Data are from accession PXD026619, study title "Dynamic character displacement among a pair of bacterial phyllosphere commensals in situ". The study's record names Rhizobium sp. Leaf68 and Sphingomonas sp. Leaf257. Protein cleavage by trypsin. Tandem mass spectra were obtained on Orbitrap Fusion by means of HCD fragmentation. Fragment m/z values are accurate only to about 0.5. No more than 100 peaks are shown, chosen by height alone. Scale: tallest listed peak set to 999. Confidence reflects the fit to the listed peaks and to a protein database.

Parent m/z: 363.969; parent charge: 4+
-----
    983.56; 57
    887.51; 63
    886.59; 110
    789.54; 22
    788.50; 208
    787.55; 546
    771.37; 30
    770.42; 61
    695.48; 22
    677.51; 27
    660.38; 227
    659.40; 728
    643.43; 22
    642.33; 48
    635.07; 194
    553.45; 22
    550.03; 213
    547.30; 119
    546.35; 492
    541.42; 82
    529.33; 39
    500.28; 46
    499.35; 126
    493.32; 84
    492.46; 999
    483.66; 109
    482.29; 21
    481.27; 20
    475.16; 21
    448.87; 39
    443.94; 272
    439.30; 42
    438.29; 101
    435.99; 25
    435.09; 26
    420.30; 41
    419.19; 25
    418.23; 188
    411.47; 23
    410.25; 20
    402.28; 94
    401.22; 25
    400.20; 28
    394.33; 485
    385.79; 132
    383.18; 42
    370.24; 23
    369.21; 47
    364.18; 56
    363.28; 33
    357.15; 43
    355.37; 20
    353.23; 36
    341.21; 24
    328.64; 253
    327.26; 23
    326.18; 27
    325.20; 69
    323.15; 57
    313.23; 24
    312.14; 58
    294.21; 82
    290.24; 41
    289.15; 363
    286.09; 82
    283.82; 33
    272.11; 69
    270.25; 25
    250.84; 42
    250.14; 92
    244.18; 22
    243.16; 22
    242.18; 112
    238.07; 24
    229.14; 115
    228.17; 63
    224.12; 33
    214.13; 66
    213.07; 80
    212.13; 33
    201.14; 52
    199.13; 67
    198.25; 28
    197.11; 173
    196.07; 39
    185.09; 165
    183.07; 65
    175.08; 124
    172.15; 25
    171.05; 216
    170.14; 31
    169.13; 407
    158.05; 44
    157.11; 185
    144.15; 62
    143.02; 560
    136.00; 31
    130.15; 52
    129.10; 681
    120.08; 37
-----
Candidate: IAGLDPVKLKENR (prob. 99%)
Chemical formula: C64H113N19O19 | Calculated mass: 1451.8460 Da | Matched intensity: 55% | Cleavages seen: 11 of 12 | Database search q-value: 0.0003 | Neutral mass: 1451.847 Da | Stretches of unproven order: I1-A2
What each peak is:
m/z 175.08: y1
m/z 289.15: y2
m/z 418.23: y3
m/z 546.35: y4
m/z 659.40: y5
m/z 787.55: y6
m/z 394.33: y6²⁺
m/z 886.59: y7
m/z 443.94: y7²⁺
m/z 983.56: y8
m/z 492.46: y8²⁺
m/z 328.64: y8³⁺
m/z 550.03: y9²⁺
m/z 635.07: y11²⁺
m/z 185.09: b2
m/z 242.18: b3
m/z 272.11: y2-NH3
m/z 400.20: y3-H2O
m/z 529.33: y4-NH3
m/z 642.33: y5-NH3
m/z 224.12: b3-H2O
m/z 157.11: a2 or y1-H2O
m/z 419.19: y3 isotope
m/z 547.30: y4 isotope
m/z 643.43: y5-NH3 isotope
m/z 660.38: y5 isotope
m/z 788.50: y6 isotope
m/z 887.51: y7 isotope